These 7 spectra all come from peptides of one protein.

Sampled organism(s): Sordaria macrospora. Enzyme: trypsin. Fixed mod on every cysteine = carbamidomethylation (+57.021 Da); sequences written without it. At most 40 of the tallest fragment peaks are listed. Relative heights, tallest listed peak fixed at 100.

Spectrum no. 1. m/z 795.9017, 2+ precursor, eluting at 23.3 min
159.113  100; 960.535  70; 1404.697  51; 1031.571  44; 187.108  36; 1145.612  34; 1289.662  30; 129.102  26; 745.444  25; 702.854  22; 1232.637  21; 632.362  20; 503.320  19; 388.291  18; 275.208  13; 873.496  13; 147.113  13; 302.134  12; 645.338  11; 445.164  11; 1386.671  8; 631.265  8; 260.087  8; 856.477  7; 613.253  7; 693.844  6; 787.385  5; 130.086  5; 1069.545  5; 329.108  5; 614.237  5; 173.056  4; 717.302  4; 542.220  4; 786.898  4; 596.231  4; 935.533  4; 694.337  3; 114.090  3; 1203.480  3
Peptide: SVDGSNASQLEDLKK - almost certain
Assigned peaks: 147.113 is y1+, 275.208 is y2+, 388.291 is y3+, 503.320 is y4+, 632.362 is y5+, 745.444 is y6+, 873.496 is y7+, 960.535 is y8+, 1031.571 is y9+, 1145.612 is y10+, 1232.637 is y11+, 1289.662 is y12+, 645.338 is y12++, 1404.697 is y13+, 702.854 is y13++, 187.108 is b2+, 302.134 is b3+, 631.265 is b7+, 129.102 is y1-H2O+, 130.086 is y1-NH3+, 856.477 is y7-NH3+, 1386.671 is y13-H2O+, 693.844 is y13-H2O++, 694.337 is y13-NH3++, 542.220 is b6-H2O+, 613.253 is b7-H2O+, 614.237 is b7-NH3+, 159.113 is a2+, 786.898 is prec-H2O++, 787.385 is prec-NH3++, 173.056 is DG internal, 260.087 is DGS internal

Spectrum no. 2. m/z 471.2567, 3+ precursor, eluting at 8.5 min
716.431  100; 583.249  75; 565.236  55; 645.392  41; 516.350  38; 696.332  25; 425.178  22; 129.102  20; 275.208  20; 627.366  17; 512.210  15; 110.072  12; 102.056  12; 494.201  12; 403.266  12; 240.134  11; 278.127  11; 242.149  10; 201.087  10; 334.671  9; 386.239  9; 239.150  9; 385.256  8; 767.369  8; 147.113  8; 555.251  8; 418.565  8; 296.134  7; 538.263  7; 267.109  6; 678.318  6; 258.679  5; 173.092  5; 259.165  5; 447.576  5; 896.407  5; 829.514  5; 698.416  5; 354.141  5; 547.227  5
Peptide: ASHESAIAELQKK - almost certain
Assigned peaks: 147.113 is y1+, 275.208 is y2+, 403.266 is y3+, 516.350 is y4+, 258.679 is y4++, 645.392 is y5+, 716.431 is y6+, 829.514 is y7+, 418.565 is y11+++, 447.576 is y12+++, 296.134 is b3+, 425.178 is b4+, 512.210 is b5+, 583.249 is b6+, 696.332 is b7+, 767.369 is b8+, 896.407 is b9+, 129.102 is y1-H2O+, 385.256 is y3-H2O+, 386.239 is y3-NH3+, 698.416 is y6-H2O+, 278.127 is b3-H2O+, 494.201 is b5-H2O+, 565.236 is b6-H2O+, 678.318 is b7-H2O+, 555.251 is a6+, 173.092 is AE-CO internal, 201.087 is AE internal, 242.149 is LQ internal, 267.109 is HE internal, 354.141 is SHE internal, 102.056 is E immonium, 110.072 is H immonium

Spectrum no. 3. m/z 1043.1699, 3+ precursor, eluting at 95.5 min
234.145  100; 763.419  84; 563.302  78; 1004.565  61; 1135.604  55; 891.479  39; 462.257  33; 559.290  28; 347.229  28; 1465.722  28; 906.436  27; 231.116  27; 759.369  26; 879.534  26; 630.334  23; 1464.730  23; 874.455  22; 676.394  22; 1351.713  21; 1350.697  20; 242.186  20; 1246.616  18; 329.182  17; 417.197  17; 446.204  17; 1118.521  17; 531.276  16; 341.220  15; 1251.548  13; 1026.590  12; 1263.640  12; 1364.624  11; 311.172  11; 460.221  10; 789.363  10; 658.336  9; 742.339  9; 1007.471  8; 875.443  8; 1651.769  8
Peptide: MVSQLAEFTEDLGNQNSQMLQSITDIKS - almost certain
Assigned peaks: 234.145 is y2+, 347.229 is y3+, 462.257 is y4+, 563.302 is y5+, 676.394 is y6+, 763.419 is y7+, 891.479 is y8+, 1004.565 is y9+, 1135.604 is y10+, 1263.640 is y11+, 1350.697 is y12+, 1464.730 is y13+, 231.116 is b2+, 446.204 is b4+, 559.290 is b5+, 630.334 is b6+, 759.369 is b7+, 906.436 is b8+, 1007.471 is b9+, 1251.548 is b11+, 1364.624 is b12+, 874.455 is y8-NH3+, 1246.616 is y11-NH3+, 742.339 is b7-NH3+, 1118.521 is b10-H2O+, 242.186 is IK internal, 311.172 is SQL-H2O internal, 329.182 is SQL internal, 417.197 is SITD internal, 460.221 is SQML internal, 1465.722 is y13+ iso1

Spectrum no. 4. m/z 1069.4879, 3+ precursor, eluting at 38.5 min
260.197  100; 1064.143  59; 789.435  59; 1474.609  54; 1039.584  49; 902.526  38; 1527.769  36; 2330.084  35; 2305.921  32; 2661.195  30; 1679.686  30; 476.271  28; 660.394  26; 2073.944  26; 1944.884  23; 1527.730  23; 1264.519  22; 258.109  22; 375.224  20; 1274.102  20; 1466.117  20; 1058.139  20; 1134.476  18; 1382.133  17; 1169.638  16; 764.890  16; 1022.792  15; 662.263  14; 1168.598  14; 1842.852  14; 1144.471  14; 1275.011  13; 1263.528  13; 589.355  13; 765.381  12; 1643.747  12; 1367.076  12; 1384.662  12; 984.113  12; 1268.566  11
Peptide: AADSTTDSEKQETAEDGSSQEHIEALTDLK - almost certain
Assigned peaks: 260.197 is y2+, 375.224 is y3+, 476.271 is y4+, 589.355 is y5+, 660.394 is y6+, 789.435 is y7+, 902.526 is y8+, 1039.584 is y9+, 1527.769 is y14+, 258.109 is b3+, 662.263 is b7+, 1263.528 is b12+, 1679.686 is b16+

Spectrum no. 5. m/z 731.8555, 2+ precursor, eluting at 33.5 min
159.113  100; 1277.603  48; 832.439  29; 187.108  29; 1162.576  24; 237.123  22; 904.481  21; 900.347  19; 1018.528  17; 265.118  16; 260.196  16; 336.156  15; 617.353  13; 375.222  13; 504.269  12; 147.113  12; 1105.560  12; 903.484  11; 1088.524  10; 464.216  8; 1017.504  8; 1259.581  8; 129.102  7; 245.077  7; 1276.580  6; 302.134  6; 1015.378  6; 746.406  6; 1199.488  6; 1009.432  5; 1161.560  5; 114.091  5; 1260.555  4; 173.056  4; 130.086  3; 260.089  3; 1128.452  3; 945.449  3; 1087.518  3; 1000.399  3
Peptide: SVDGSNASQLEDLK - almost certain
Assigned peaks: 147.113 is y1+, 260.196 is y2+, 375.222 is y3+, 504.269 is y4+, 617.353 is y5+, 832.439 is y7+, 903.484 is y8+, 1017.504 is y9+, 1161.560 is y11+, 1276.580 is y12+, 187.108 is b2+, 302.134 is b3+, 129.102 is y1-H2O+, 130.086 is y1-NH3+, 1087.518 is y10-NH3+, 1259.581 is y12-NH3+, 159.113 is a2+, 173.056 is DG internal, 245.077 is ED internal, 260.089 is DGS internal

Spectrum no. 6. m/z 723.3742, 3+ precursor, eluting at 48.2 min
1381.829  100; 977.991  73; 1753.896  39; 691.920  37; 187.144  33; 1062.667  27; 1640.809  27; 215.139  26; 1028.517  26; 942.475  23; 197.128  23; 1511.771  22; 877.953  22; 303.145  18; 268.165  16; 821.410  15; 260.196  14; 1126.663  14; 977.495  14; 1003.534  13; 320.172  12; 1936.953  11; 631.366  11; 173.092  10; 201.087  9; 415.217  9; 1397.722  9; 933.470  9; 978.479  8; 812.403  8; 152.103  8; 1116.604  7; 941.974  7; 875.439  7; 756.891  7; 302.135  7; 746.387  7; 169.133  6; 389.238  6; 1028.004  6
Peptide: LTAELENGSHLKEDLEELK - almost certain
Assigned peaks: 260.196 is y2+, 389.238 is y3+, 631.366 is y5+, 746.387 is y6+, 875.439 is y7+, 1003.534 is y8+, 1116.604 is y9+, 1397.722 is y12+, 1511.771 is y13+, 1640.809 is y14+, 1753.896 is y15+, 941.974 is y16++, 977.495 is y17++, 1028.004 is y18++, 215.139 is b2+, 415.217 is b4+, 812.403 is y14-NH3++, 933.470 is y16-NH3++, 1936.953 is y17-NH3+, 197.128 is b2-H2O+, 268.165 is b3-H2O+, 187.144 is a2+, 173.092 is TA internal, 201.087 is AE internal, 302.135 is TAE internal

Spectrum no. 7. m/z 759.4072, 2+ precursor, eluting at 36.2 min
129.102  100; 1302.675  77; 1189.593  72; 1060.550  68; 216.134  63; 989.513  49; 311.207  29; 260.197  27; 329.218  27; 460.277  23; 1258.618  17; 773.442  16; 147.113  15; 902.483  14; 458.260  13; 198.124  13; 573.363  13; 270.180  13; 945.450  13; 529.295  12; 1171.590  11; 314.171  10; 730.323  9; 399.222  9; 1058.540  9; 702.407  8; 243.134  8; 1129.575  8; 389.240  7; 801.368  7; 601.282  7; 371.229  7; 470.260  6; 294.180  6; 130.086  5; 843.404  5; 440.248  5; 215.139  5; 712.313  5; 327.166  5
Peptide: SKLEASEAEIAELK - almost certain
Assigned peaks: 147.113 is y1+, 260.197 is y2+, 389.240 is y3+, 460.277 is y4+, 573.363 is y5+, 702.407 is y6+, 773.442 is y7+, 902.483 is y8+, 989.513 is y9+, 1060.550 is y10+, 1189.593 is y11+, 1302.675 is y12+, 216.134 is b2+, 329.218 is b3+, 458.260 is b4+, 529.295 is b5+, 945.450 is b9+, 1058.540 is b10+, 1129.575 is b11+, 1258.618 is b12+, 129.102 is y1-H2O+, 130.086 is y1-NH3+, 371.229 is y3-H2O+, 1171.590 is y11-H2O+, 198.124 is b2-H2O+, 311.207 is b3-H2O+, 440.248 is b4-H2O+, 215.139 is LE-CO internal, 243.134 is LE internal, 314.171 is LEA internal

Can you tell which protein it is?
Uncharacterized protein (SMACR_03465, A0A8S8ZXP4).

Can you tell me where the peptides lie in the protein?
SKLEASEAEIAELK (298-311), AADSTTDSEKQETAEDGSSQEHIEALTDLK (328-357), ASHESAIAELQKK (488-500), SVDGSNASQLEDLK (922-935), SVDGSNASQLEDLKK (922-936), LTAELENGSHLKEDLEELK (1005-1023), MVSQLAEFTEDLGNQNSQMLQSITDIKS (1409-1436).

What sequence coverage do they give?
Of 1436 residues, they cover 119 (8%).